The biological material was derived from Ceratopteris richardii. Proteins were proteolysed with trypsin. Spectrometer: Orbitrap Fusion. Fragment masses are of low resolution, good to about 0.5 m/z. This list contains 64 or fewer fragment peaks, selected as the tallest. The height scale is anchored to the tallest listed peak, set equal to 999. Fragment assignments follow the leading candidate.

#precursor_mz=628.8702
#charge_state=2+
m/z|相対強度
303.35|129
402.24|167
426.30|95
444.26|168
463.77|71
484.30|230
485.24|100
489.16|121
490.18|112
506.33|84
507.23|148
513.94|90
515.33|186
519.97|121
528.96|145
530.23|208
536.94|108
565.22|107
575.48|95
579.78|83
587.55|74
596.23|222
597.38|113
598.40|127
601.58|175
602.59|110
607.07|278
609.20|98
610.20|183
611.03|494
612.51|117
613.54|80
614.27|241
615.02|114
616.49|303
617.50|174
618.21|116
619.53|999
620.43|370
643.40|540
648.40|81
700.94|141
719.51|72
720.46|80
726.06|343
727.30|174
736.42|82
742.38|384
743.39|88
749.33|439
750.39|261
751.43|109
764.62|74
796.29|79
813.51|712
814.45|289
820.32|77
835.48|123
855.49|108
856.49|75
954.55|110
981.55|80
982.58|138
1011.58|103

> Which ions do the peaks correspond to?
303.35 y3, 402.24 y4, 530.23 y5, 643.40 y6, 742.38 y7, 813.51 y8, 528.96 y11²⁺, 444.26 b5, 515.33 b6, 614.27 b7, 855.49 b9, 954.55 b10, 1011.58 b11, 796.29 y8-NH3, 426.30 b5-H2O, 619.53 precursor-H2O²⁺, 743.39 y7 13C, 814.45 y8 13C, 856.49 b9 13C

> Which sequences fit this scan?
LSSGVAVIQVGAR, very high

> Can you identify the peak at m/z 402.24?
Ion y4 is the peak at m/z 402.24: the last 4 residues (VGAR), charge 1+.

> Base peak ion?
The peak at m/z 619.53 is precursor-H2O²⁺: the whole peptide after loss of water.

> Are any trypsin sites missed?
Missed cleavages: none.

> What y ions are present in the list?
y3, y4, y5, y6, y7, y8 and y11.